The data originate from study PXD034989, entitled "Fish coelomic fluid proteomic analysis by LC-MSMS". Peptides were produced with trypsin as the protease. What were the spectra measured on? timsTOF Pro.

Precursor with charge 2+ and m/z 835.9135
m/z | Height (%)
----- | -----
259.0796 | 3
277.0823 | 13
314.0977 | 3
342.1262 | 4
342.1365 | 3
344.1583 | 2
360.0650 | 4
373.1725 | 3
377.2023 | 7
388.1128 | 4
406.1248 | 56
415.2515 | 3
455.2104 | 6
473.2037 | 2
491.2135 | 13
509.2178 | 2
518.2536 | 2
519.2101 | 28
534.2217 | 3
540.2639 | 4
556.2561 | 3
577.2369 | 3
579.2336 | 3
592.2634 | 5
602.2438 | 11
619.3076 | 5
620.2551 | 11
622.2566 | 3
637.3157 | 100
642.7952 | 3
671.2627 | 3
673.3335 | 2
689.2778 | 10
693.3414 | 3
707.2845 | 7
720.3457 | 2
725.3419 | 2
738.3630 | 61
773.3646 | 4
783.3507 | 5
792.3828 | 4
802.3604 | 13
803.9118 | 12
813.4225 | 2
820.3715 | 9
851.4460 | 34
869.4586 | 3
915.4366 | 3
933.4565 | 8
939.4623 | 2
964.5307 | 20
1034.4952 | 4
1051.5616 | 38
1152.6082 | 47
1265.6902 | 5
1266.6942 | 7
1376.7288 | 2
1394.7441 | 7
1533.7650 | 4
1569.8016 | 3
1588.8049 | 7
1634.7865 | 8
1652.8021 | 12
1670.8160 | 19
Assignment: M[+15.9949]EELTSLLTPYTEK (prob. 0.99)
Modified residues: oxidation on M1 | Formula: C73H119N15O27S | Monoisotopic mass: 1669.8121 Da | Error: +0.2 ppm | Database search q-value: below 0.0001 | Observed mass: 1669.812 Da | Order taken from the database: M1-E2, T12-K14
Interpreted peaks: 637.3157 y5; 738.3630 y6; 406.1248 b3; 1152.6082 y10; 1051.5616 y9; 851.4460 y7; 519.2101 b4; 964.5307 y8; 1670.8160 precursor; 277.0823 b2; 802.3604 b7-H2O; 491.2135 a4; 803.9118 precursor-CH4SO++; 620.2551 b5; 602.2438 b5-H2O; 689.2778 b6-H2O; 820.3715 b7; 933.4565 b8; 1394.7441 y12; 377.2023 y3; 707.2845 b6; 1266.6942 y11 M+1; 455.2104 b4-CH4SO; 592.2634 a5; 1265.6902 y11; 619.3076 y5-H2O; 540.2639 y4; 342.1262 b3-CH4SO; 388.1128 b3-H2O; 1034.4952 b9; 915.4366 b8-H2O; 556.2561 b5-CH4SO; 415.2515 internal LTSL; 869.4586 b8-CH4SO; 720.3457 y6-H2O; 1376.7288 y12-H2O